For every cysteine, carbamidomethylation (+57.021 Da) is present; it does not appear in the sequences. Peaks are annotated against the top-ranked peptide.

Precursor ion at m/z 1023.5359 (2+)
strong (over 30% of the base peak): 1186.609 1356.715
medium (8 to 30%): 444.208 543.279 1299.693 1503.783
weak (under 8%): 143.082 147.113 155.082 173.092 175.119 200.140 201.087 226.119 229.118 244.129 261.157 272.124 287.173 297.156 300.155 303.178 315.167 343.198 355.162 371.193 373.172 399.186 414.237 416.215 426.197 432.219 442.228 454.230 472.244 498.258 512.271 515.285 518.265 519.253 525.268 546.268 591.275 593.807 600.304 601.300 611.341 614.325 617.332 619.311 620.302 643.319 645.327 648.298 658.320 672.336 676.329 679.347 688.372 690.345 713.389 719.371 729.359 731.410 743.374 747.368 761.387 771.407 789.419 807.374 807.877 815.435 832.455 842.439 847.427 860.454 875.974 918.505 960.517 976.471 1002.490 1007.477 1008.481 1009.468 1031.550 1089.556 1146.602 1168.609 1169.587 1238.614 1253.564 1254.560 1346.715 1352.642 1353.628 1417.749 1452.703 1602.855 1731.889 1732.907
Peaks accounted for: 175.119 y1, 303.178 y2, 432.219 y3, 519.253 y4, 620.302 y5, 719.371 y6, 847.427 y7, 976.471 y8, 1089.556 y9, 1186.609 y10, 593.807 y10++, 1299.693 y11, 1356.715 y12, 1503.783 y13, 1602.855 y14, 1731.889 y15, 173.092 b2, 244.129 b3, 315.167 b4, 444.208 b5, 543.279 b6, 690.345 b7, 747.368 b8, 860.454 b9, 1169.587 y10-NH3, 155.082 b2-H2O, 226.119 b3-H2O, 297.156 b4-H2O, 426.197 b5-H2O, 525.268 b6-H2O, 672.336 b7-H2O, 729.359 b8-H2O, 842.439 b9-H2O, 287.173 a4, 416.215 a5, 515.285 a6, 832.455 a9, 143.082 int. AA, 201.087 int. AE, 229.118 int. EV, 272.124 int. AAE, 300.155 int. AEV, 371.193 int. LEQ, 373.172 int. TAAE, 1732.907 y15 M+1
Peptide candidates:
  ATAAEVFGLPLEQVTSEQR - 0.90
Precursor mass error: +7.0 ppm
Intensity explained: 76%
Bond coverage: 17 of 18
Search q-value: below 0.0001
Protein: DNA polymerase I (polA, A0A6L9JLA7)
Residues: 737-755
Taxon: Photorhabdus laumondii
Observed mass: 2045.057 Da
Order not fixed by the main ion series: A1-T2

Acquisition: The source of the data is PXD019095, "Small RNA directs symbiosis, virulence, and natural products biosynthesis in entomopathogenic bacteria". This one is from Photorhabdus laumondii. Proteolytic enzyme: trypsin. For these measurements the instrument was Q Exactive.